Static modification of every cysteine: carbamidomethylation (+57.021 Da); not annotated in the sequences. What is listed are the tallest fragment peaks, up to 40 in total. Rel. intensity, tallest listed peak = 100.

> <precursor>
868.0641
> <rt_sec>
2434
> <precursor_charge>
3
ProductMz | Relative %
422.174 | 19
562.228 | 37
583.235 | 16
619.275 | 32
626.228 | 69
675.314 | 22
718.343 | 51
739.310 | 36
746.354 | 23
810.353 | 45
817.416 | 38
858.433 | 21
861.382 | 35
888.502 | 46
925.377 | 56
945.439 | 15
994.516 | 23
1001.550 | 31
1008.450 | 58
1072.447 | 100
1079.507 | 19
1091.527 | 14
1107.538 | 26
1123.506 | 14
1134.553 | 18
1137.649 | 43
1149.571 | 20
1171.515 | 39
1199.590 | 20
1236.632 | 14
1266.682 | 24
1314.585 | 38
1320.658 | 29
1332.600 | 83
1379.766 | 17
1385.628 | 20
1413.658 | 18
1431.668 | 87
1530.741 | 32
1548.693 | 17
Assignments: 422.174 is y3 | 562.228 is y5-64 | 583.235 is b5-18 | 619.275 is internal PDKYD | 626.228 is y5 | 675.314 is y6-64 | 718.343 is internal PDKYDV | 739.310 is y6 | 746.354 is y7-64 | 810.353 is y7 | 861.382 is y8-64 | 925.377 is y8 | 1008.450 is y9-64 | 1072.447 is y9 | 1123.506 is y19^2 | 1171.515 is y10 | 1314.585 is b11-18 | 1332.600 is b11 | 1385.628 is y12 | 1413.658 is b12-18 | 1431.668 is b12 | 1530.741 is b13 | 1548.693 is y13
Best match: ENIEDLPDKYDVVFDAIGM[Oxidation]CDK, probability 0.99
Elemental formula: C112H172N26O41S2
Theoretical neutral mass: 2601.1615 Da
Precursor mass error: +3.5 ppm
Matched intensity: 69%
Backbone bonds with an ion: 11 of 21
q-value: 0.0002

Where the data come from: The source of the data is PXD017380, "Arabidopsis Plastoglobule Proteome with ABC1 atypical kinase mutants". The sample material stems from Arabidopsis thaliana. Conditions of this sample: strain: Col-0; time: 2.5 weeks growth; medium: soil, 16 hour photoperiod. Proteolysis: trypsin. Instrument of acquisition: Q Exactive.